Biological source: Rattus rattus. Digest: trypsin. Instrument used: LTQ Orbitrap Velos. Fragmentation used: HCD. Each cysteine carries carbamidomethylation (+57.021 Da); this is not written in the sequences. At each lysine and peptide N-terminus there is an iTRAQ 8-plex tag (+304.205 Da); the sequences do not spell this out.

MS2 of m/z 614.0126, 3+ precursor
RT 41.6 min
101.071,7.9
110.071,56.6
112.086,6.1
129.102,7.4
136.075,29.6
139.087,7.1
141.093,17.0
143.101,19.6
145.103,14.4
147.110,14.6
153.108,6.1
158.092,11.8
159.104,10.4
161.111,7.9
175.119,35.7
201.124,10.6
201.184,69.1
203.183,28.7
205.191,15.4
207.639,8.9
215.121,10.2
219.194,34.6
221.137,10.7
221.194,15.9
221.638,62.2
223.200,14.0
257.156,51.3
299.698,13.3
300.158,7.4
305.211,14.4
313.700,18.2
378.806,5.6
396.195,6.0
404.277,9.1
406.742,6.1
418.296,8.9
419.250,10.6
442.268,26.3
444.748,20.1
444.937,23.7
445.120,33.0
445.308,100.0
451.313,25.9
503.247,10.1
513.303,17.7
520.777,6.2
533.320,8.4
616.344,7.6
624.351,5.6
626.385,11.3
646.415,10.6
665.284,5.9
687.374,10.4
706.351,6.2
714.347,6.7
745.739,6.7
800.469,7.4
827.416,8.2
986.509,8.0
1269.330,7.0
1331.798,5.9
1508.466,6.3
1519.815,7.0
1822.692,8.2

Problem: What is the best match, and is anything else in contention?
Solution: HALVEADIAIQAER
Reliability: 99%
Could also be: -

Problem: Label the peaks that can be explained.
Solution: 221.638 = b1++; 110.071 = H immonium; 257.156 = b2++; 175.119 = y1; 442.268 = b1; 313.700 = b3++; 513.303 = b2; 305.211 = tag ion; 158.092 = y1-NH3; 626.385 = b3; 687.374 = y6; 503.247 = y4; 986.509 = y9; 101.071 = Q immonium; 616.344 = y5; 300.158 = y5-NH3++; 800.469 = y7; 1519.815 = b12-NH3; 520.777 = b7++; 112.086 = R-NH3 immonium

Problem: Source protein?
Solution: Spectrin beta chain (Sptbn1, A6JQC5, Rattus norvegicus), residues 570 to 583.

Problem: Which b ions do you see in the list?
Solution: b1, b2, b3 and b7.

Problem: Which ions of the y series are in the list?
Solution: y1, y4, y5, y6, y7 and y9.